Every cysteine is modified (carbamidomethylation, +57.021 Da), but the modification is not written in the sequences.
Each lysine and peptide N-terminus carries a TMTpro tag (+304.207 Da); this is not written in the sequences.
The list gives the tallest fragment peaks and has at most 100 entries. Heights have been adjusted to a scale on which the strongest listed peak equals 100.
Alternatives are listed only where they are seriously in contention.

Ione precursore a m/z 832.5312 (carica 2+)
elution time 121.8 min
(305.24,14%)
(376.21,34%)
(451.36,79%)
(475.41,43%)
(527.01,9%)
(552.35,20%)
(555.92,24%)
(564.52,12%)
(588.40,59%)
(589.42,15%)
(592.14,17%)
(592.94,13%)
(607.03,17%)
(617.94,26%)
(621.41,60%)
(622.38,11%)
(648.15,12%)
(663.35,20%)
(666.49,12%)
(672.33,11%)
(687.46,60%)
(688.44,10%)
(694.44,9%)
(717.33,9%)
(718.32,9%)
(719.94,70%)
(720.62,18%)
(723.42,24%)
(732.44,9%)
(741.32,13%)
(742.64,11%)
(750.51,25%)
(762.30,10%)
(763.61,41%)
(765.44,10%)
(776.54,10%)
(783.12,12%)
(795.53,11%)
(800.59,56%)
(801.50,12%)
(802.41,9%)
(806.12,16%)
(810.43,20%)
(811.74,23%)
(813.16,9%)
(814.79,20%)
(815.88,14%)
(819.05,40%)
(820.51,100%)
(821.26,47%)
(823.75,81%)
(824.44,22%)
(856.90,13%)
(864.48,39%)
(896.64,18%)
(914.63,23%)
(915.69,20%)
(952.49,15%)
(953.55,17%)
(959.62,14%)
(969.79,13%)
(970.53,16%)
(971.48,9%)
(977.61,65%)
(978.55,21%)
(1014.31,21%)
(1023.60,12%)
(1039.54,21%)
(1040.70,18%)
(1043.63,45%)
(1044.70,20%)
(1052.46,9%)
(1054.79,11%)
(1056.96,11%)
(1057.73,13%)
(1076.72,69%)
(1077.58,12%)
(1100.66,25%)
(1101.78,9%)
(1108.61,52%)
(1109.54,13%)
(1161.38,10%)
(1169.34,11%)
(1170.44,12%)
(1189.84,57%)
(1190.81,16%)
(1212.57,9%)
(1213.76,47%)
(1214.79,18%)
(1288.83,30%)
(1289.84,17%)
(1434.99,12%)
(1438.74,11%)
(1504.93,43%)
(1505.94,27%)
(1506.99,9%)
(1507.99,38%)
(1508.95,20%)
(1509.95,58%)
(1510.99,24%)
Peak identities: y1 +K 451.36, y2 +I 564.52, y3 +G 621.41, y4 +E 750.51, y5 +N 864.48, y6 +L 977.61, y7 +V 1076.72, y8 +I 1189.84, y9 +V 1288.83, b1 +A 376.21, b2 +V 475.41, b3 +I 588.40, b4 +V 687.46, b5 +L 800.59, b6 +N 914.63, b7 +E 1043.63, b8 +G 1100.66, b9 +I 1213.76, y4-H2O 732.44, y6-H2O 959.62, b6-H2O 896.64, precursor-H2O^2 823.75, b3 isotope 589.42, y3 isotope 622.38, b4 isotope 688.44, b5 isotope 801.50, y6 isotope 978.55, b7 isotope 1044.70, y7 isotope 1077.58, b8 isotope 1101.78, y8 isotope 1190.81, b9 isotope 1214.79, y9 isotope 1289.84
Best hit: AVIVLNEGIK
Probability correct: 99%
Modified residues: only the fixed ones
Monoisotopic mass: 1663.0529 Da
Mass error: -3.1 ppm
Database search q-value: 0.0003
Precursor neutral mass: 1663.048 Da

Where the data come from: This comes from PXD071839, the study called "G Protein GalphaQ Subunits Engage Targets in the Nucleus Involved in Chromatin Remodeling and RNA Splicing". The biological material was derived from Homo sapiens. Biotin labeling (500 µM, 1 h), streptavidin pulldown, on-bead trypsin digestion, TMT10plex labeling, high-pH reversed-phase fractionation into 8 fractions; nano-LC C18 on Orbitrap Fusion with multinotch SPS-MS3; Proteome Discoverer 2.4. The sample: strain: HEK293A; material: cells; extract: streptavidin pulldown of biotinylated proteins; multiplexed conditions: Galphaq(Q209L)-TurboID, Galphaq(wild type)-TurboID, TurboID-CaaX control. Protein digestion was performed with trypsin. MS2 spectra: CID, acquired on Orbitrap Fusion. Fragment masses are of low resolution, good to about 0.5 m/z.